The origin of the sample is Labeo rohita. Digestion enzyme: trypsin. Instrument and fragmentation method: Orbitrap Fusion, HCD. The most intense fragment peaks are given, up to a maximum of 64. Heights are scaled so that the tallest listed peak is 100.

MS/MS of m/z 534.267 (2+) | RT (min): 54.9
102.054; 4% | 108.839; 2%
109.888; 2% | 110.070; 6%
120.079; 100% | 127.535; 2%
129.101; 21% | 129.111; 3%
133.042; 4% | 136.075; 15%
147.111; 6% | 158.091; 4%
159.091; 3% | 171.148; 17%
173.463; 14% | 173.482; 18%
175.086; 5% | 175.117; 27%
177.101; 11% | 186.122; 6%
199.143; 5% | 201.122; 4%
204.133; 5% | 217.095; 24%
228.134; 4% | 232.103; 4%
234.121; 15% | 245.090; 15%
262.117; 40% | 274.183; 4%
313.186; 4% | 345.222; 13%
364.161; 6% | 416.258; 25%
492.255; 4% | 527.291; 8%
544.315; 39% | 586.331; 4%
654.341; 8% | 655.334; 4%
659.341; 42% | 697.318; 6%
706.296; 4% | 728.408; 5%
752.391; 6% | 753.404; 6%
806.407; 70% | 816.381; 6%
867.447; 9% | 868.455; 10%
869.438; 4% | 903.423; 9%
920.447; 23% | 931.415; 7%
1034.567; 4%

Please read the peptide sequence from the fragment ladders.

The precursor sits at m/z 534.267 with charge 2+, so the neutral mass is 1066.519 Da.

Here is the y series, read from the C-terminus and starting from water plus a proton (19.018):
y1 175.117: +156.099 = R
y2 274.183: +99.066 = V
y3 345.222: +71.039 = A
y4 416.258: +71.036 = A
y5 544.315: +128.057 = Q
y6 659.341: +115.026 = D
y7 806.407: +147.066 = F
y8 920.447: +114.040 = N
Remaining mass between the last y ion and MH+: 147.08 = F

The match is the peptide FNFDQAAVR. Its calculated mass is 1066.520 Da.

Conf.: 99%
Explained peaks:
m/z 120.079: immonium F
m/z 806.407: y7
m/z 659.341: y6
m/z 262.117: b2
m/z 544.315: y5
m/z 175.117: y1
m/z 416.258: y4
m/z 920.447: y8
m/z 245.090: b2-NH3
m/z 234.121: a2
m/z 345.222: y3
m/z 903.423: y8-NH3
m/z 527.291: y5-NH3
m/z 274.183: y2
m/z 158.091: y1-NH3
Another precursor seems to contribute: VVNVSSFVSK (2+, m/z 533.30): y1 147.111, b2 199.143, b3 313.186, y6 654.341, y7 753.404, y8 867.447